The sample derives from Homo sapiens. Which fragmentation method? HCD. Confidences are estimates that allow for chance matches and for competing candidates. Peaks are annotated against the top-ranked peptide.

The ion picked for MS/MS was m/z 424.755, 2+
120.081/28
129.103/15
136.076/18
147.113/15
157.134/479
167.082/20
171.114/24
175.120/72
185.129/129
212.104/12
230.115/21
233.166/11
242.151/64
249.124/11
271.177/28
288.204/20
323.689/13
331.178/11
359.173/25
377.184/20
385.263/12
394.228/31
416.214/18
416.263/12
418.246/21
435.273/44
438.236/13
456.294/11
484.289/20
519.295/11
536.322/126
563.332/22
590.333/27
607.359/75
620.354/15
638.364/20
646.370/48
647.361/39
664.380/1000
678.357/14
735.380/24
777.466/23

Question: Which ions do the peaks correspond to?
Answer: {"175.120": "y1+ +R", "288.204": "y2+ +I", "435.273": "y3+ +F", "536.322": "y4+ +T", "607.359": "y5+ +A", "664.380": "y6+ +G", "777.466": "y7+ +L", "185.129": "b2+ +AL", "242.151": "b3+ +G", "271.177": "y2-NH3+", "418.246": "y3-NH3+", "519.295": "y4-NH3+", "590.333": "y5-NH3+", "646.370": "y6-H2O+", "323.689": "y6-H2O++", "157.134": "a2+", "171.114": "internal LG", "212.104": "internal GAT-H2O", "230.115": "internal GAT", "249.124": "internal TF", "377.184": "internal GATF", "120.081": "immonium F"}

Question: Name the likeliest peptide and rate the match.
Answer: ALGATFIR
Probability: 0.99